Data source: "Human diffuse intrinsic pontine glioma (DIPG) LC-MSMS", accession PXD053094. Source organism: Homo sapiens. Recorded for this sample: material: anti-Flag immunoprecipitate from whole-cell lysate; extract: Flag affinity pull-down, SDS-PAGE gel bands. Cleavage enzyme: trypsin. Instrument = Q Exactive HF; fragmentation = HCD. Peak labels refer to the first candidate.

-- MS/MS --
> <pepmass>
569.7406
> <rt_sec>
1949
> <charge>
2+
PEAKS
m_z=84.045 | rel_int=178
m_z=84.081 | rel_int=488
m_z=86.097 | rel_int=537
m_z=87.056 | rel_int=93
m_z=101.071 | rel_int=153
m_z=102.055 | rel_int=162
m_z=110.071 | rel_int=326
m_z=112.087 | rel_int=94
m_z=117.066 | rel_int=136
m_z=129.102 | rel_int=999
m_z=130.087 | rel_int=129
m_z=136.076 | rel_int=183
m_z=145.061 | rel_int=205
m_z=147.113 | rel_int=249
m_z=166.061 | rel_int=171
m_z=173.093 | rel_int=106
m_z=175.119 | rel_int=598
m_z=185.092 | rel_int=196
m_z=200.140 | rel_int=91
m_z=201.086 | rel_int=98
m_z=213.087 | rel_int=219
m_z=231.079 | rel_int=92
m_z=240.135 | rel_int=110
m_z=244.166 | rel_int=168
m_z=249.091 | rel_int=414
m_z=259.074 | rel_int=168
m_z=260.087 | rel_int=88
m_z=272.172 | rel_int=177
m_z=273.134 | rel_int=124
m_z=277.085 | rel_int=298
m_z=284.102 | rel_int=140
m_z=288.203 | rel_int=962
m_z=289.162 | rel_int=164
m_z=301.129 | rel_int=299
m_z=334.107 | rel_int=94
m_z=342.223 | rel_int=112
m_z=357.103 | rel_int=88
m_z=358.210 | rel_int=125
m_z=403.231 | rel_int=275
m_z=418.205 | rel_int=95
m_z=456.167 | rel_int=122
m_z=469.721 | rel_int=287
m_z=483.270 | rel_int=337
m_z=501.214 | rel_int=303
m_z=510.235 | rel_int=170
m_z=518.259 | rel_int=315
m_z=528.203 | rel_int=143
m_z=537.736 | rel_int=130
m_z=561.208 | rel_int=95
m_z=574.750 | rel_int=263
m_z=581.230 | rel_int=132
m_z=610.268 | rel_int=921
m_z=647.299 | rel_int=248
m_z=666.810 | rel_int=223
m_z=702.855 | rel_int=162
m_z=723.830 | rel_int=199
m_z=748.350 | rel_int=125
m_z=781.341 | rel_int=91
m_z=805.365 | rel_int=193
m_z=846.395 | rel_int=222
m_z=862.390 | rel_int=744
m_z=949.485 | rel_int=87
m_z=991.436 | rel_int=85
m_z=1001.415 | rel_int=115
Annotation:
84.05: imm(E-H2O)
86.10: imm(L/I)
102.06: imm(E)
112.09: imm(R-NH3)
175.12: y1
213.09: b2-CH4SO
249.09: a2
259.07: b2-H2O
277.09: b2
288.20: y2
334.11: b3
403.23: y3
518.26: y4
537.74: prec-CH4SO(2+)
647.30: y5
748.35: y6
805.37: y7
862.39: y8
991.44: y9
Best match: M(+15.99)EGGTEN(+0.98)DLR (0.99)
Mass error: +5.1 ppm | Cleavages seen: 9 of 9 | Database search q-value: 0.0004 | Taxon: Homo sapiens | Measured neutral mass: 1137.467 Da | Stretches of unproven order: none